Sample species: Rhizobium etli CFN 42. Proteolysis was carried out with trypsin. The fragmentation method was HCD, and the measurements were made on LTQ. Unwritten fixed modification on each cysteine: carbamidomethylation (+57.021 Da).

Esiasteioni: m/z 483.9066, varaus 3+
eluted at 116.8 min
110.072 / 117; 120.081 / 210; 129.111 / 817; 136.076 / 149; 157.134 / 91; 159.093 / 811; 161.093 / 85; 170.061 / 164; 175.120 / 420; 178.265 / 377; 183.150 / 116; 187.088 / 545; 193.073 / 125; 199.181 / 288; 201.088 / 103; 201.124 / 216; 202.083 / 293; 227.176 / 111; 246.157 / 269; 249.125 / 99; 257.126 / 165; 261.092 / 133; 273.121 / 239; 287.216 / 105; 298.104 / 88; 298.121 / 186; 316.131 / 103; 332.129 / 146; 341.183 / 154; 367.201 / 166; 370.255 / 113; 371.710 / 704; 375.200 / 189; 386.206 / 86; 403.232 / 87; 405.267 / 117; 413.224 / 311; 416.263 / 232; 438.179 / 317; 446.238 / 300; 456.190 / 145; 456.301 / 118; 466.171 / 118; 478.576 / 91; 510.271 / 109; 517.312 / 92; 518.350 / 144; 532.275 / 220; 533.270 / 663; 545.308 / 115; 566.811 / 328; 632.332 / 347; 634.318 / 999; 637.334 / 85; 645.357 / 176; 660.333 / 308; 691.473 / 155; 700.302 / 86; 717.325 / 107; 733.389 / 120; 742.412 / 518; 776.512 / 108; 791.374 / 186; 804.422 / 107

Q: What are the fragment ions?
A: y1 175.120, y2 246.157, y3 375.200, y4 446.238, y5 533.270, y6 634.318, y7 733.389, y7(2+) 367.201, y8 804.422, b2 202.083, b3 273.121, b4 386.206, b7 717.325, b7-NH3 700.302, int MEA 332.129

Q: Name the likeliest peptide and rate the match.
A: SNAIMEAVTSAEAR
Match probability: 99%

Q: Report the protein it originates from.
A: Hypothetical conserved protein (RHE_CH02340, Q2K7R6), residues 1133 to 1146.